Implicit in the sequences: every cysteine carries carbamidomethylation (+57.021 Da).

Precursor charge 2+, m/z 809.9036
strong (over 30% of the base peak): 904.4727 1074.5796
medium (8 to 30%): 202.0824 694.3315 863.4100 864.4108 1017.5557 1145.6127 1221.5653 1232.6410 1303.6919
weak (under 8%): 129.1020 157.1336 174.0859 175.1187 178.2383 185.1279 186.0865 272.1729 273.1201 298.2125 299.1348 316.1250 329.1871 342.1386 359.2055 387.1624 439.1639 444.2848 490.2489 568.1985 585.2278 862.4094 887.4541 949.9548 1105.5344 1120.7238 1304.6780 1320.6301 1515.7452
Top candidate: NSNASAGLPLGFMSPR, high
Modifications: none | Calculated monoisotopic mass: 1617.7933 Da | Mass error: -0.4 ppm | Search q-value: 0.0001 | Species: Trichoplusia ni | Measured neutral mass: 1617.793 Da
Interpreted peaks: y1 (175.12); y2 (272.17); y3 (359.21); y4 (490.25); y6 (694.33); y8 (904.47); y9 (1017.56); y10 (1074.58); y11 (1145.61); y12 (1232.64); y13 (1303.69); b2 (202.08); b3 (316.13); b4 (387.16); y8-NH3 (887.45); b7-NH3 (585.23); a2 (174.09); int NA (186.09); int SNA (273.12)

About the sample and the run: Species listed for the study: Spodoptera frugiperda and Trichoplusia ni. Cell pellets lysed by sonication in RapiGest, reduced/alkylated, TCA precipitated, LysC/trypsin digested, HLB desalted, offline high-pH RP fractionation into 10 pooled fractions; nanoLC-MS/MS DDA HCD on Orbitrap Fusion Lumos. The sample: strain: High Five; material: cells; extract: tryptic peptides, high pH reversed-phase prefractionated; method: MaxQuant Andromeda peak list, HCD FTMS. Proteolysis was carried out with trypsin. Fragment m/z values are singly charged equivalents where a charge could be assigned, and as recorded otherwise.